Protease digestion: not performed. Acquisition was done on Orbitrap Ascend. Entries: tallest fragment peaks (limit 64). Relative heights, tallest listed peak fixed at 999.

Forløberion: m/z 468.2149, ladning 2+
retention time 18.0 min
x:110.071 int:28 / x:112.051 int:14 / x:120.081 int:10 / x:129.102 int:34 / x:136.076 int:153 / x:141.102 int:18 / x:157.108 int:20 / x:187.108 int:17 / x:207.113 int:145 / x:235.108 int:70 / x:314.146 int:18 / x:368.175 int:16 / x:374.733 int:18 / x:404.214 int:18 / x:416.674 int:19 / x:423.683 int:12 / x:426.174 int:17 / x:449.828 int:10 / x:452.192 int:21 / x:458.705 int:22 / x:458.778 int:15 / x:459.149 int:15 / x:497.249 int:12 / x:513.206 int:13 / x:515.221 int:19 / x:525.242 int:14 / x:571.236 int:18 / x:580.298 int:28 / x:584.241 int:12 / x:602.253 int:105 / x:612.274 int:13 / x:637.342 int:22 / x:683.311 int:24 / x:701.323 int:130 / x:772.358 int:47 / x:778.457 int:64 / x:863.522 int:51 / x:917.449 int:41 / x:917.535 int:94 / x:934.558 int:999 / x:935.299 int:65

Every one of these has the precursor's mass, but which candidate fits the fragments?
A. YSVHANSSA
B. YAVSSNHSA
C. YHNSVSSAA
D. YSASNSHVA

Option B. Tally of matched b and y ions: 2 for A, 6 for B, 2 for C and 3 for D.

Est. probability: 95%
Identified fragments: 110.071 H immonium | 136.076 Y immonium | 207.113 a2 | 235.108 b2 | 314.146 y3 | 426.174 internal SSNH | 515.221 y5 | 584.241 y6-H2O | 602.253 y6 | 683.311 y7-H2O | 701.323 y7 | 772.358 y8